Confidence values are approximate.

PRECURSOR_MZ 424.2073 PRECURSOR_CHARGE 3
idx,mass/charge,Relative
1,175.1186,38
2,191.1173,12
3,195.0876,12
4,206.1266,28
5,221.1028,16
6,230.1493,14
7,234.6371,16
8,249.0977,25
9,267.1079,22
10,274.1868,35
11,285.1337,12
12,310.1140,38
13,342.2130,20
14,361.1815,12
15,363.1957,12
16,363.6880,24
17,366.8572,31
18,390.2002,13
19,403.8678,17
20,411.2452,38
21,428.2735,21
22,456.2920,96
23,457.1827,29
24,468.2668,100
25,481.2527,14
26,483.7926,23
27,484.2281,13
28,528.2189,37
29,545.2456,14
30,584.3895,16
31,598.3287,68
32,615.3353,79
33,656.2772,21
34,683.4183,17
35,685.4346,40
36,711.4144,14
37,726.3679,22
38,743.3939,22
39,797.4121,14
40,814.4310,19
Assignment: (carb)-EHFAQFGHVR 0.99
Modified residues: carbamylation on the N-terminus
Monoisotopic mass: 1269.6003 Da
Precursor error: -0.2 ppm
Backbone bonds with an ion: 9 of 9
Protein's organism: Homo sapiens
Ions assigned:
y(4) 468.2668
y(5) 615.3353
y(1) 175.1186
y(3) 411.2452
b(2) 310.1140
b(4) 528.2189
y(2) 274.1868
y(9)^3 366.8572
b(3) 457.1827
y(3)^2 206.1266
y(6)-NH3^2 363.6880
y(6)-NH3 726.3679
y(6) 743.3939
b(5) 656.2772
y(7) 814.4310
y(4)^2 234.6371
y(8)^2 481.2527
internal HFAQ 484.2281
internal HF 285.1337
internal GH 195.0876

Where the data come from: The sample was obtained from Homo sapiens. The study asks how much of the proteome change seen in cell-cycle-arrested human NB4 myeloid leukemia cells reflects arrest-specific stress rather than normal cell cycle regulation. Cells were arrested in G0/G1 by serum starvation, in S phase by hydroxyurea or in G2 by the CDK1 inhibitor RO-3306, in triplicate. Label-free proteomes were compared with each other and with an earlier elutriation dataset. Conditions of this sample: strain: NB4; material: cells; medium: RPMI-1640; method: label-free nanoLC-MS/MS, Q Exactive, Top10 HCD. Protease: trypsin. The peptide ions were fragmented by HCD.